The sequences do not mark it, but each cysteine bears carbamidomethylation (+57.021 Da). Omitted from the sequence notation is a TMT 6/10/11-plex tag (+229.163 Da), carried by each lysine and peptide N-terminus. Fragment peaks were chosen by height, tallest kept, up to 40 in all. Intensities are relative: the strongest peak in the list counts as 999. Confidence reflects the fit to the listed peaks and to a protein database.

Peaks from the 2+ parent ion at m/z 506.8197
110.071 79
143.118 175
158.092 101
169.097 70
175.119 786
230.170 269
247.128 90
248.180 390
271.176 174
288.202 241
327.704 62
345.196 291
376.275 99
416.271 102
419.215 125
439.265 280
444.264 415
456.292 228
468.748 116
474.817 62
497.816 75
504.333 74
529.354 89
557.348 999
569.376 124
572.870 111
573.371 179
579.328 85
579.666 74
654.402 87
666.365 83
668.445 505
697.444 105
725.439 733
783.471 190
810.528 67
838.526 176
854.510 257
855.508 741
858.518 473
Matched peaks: {"y1-NH3+": 158.092, "internal PA": 169.097, "y1+": 175.119, "whole tag": 230.170, "y2-NH3+": 271.176, "y2+": 288.202, "b1+": 345.196, "a2+": 416.271, "y4-NH3+": 439.265, "b2+": 444.264, "y4+": 456.292, "prec-H2O++": 497.816, "a3+": 529.354, "b3+": 557.348, "y5+": 569.376, "b4+": 654.402, "y6+": 668.445, "a5+": 697.444, "b5+": 725.439, "a6+": 810.528, "b6+": 838.526}
Putative peptide: DVIPALR [0.99]
Calculated monoisotopic mass: 1011.6280 Da
Precursor mass error: -3.1 ppm
Intensity explained: 63%
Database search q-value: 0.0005
Organism: Chaetomium thermophilum
Order taken from the database: none

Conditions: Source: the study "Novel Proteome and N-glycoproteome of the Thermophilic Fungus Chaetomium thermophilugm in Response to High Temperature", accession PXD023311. Source organism: Thermochaetoides thermophila. Conditions of this sample: strain: CGMCC 3.17990; material: mycelium; medium: CCM medium; time: 3 days growth; temperature: 30, 50 and 55 °C mixed in one TMT set; fraction: 10. The peptides result from digestion with trypsin. Instrument: Q Exactive Plus, HCD.